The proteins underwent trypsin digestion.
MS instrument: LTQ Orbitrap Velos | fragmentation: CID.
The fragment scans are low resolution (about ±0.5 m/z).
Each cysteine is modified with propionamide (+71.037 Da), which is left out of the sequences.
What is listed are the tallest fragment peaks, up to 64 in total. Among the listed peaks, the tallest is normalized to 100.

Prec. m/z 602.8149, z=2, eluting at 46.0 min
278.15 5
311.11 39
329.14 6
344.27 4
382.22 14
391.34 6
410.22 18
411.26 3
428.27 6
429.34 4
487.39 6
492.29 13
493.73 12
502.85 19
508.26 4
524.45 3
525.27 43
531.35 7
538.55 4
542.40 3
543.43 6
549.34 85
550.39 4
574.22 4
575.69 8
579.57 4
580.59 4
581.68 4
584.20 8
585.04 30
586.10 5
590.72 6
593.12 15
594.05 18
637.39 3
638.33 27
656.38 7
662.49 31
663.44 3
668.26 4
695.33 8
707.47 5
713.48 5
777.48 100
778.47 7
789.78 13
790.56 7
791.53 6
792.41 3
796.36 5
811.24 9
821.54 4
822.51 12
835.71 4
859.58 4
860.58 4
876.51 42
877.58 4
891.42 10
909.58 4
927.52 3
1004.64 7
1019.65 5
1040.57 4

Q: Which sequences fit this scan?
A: EAQVDIGTIMK (confident)

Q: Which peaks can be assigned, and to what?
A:
y2: 278.15
y3: 391.34
y4: 492.29
y5: 549.34
y6: 662.49
y7: 777.48
y8: 876.51
y9: 1004.64
y9++: 502.85
b3: 329.14
b4: 428.27
b5: 543.43
b6: 656.38
b7: 713.48
b9: 927.52
y5-H2O: 531.35
y8-NH3: 859.58
b3-H2O: 311.11
b4-H2O: 410.22
b5-H2O: 525.27
b6-H2O: 638.33
b7-H2O: 695.33
b8-H2O: 796.36
b9-H2O: 909.58
b10-H2O: 1040.57
p-H2O++: 594.05
y5 iso1: 550.39
y6 iso1: 663.44
y7 iso1: 778.47
y8 iso1: 877.58

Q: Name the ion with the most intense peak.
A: The peak at m/z 777.48 is the ion y7, which here means the last 7 residues (DIGTIMK), charge 1+.

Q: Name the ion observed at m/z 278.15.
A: m/z 278.15 is due to y2, that is, the last 2 residues (MK), charge 1+.

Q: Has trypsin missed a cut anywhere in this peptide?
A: Zero.

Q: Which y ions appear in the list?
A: y2, y3, y4, y5, y6, y7, y8 and y9.